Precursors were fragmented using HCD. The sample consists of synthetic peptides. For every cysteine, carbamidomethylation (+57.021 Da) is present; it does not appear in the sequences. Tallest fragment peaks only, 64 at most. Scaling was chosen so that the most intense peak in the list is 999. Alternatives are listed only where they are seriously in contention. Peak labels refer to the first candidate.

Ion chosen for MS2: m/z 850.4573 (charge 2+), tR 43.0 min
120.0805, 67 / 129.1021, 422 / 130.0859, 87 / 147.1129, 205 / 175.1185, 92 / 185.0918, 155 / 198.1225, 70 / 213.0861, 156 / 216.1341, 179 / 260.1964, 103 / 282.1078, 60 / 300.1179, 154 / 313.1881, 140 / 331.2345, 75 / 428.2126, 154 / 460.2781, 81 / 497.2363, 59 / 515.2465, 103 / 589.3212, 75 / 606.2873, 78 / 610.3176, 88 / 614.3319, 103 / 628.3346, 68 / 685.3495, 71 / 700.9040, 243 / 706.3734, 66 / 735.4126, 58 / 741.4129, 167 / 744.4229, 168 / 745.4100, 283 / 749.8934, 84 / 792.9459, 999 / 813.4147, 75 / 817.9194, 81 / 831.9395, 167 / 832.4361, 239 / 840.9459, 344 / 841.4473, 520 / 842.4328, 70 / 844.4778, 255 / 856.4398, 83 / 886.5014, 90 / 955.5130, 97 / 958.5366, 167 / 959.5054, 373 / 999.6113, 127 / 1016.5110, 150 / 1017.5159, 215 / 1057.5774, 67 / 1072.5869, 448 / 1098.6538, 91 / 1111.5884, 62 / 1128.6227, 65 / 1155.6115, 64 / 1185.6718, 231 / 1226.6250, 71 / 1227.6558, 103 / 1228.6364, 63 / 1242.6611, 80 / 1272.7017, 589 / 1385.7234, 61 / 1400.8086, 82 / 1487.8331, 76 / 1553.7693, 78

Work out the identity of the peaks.
129.1021 (y1-H2O+), 130.0859 (y1-NH3+), 147.1129 (y1+), 185.0918 (a2+), 198.1225 (internal SK-H2O), 213.0861 (b2+), 216.1341 (internal SK), 260.1964 (y2+), 282.1078 (b3-H2O+), 300.1179 (b3+), 313.1881 (internal PSK), 331.2345 (y3+), 428.2126 (b4+), 460.2781 (y4+), 497.2363 (b5-H2O+), 515.2465 (b5+), 589.3212 (y5+), 610.3176 (b6-H2O+), 628.3346 (b6+), 685.3495 (b13++), 700.9040 (y13++), 735.4126 (y14-H2O++), 741.4129 (b7+), 744.4229 (y14++), 745.4100 (y7+), 792.9459 (y15++), 841.4473 (precursor-H2O++), 844.4778 (y8+), 856.4398 (b8+), 955.5130 (b9+), 959.5054 (y9+), 1072.5869 (y10+), 1111.5884 (b11+), 1185.6718 (y11+), 1272.7017 (y12+), 1400.8086 (y13+), 1487.8331 (y14+)

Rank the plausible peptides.
- DPSKSILDVGVEEAIK | confident

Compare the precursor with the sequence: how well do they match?
The calculated m/z is 850.4593, so the error is -2.3 ppm.

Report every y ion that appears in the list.
y1, y2, y3, y4, y5, y7, y8, y9, y10, y11, y12, y13, y14 and y15.